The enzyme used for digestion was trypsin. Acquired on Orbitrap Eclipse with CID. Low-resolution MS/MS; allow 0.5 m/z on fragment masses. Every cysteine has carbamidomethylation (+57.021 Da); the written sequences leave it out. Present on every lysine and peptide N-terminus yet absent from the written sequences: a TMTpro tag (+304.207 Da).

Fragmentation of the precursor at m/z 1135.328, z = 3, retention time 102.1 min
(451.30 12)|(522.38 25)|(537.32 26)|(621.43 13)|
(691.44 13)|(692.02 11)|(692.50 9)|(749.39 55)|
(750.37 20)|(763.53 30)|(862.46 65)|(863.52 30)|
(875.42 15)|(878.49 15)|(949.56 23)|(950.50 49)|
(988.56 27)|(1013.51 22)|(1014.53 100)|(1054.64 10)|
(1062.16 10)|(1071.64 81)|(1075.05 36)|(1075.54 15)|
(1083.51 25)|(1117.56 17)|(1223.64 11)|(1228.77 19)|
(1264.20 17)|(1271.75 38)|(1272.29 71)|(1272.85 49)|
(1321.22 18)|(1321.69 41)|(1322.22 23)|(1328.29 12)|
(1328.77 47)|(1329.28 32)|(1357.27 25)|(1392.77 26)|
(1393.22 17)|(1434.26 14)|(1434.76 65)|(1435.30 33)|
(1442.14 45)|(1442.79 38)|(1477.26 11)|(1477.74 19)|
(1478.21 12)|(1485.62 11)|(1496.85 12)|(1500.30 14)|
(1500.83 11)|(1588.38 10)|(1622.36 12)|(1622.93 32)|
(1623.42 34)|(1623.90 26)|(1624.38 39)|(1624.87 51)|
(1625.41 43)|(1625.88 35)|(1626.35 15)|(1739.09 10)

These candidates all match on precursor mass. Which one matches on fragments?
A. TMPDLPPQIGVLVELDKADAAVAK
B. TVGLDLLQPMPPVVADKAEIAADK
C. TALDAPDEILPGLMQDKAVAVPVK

Candidate A. Count of matched b and y ions: 23 for A, 5 for B and 6 for C.

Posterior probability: 99%
What each peak is: y1 +K 451.30; y2 +A 522.38; y3 +V 621.43; y5 +AA 763.53; y6 +D 878.49; y7 +A 949.56; y8²⁺ +K 691.44; y9 +D 1496.85; y11 +EL 1739.09; y18²⁺ 1223.64; y19²⁺ +P 1271.75; y20²⁺ +L 1328.77; y22²⁺ +PD 1434.76; y23²⁺ +M 1500.30; b2 +TM 537.32; b4 +PD 749.39; b5 +L 862.46; b18²⁺ 1264.20; b19²⁺ +D 1321.69; b21²⁺ +AA 1392.77; b22²⁺ +V 1442.14; b23²⁺ +A 1477.74; b4 iso1 750.37; b5 iso1 863.52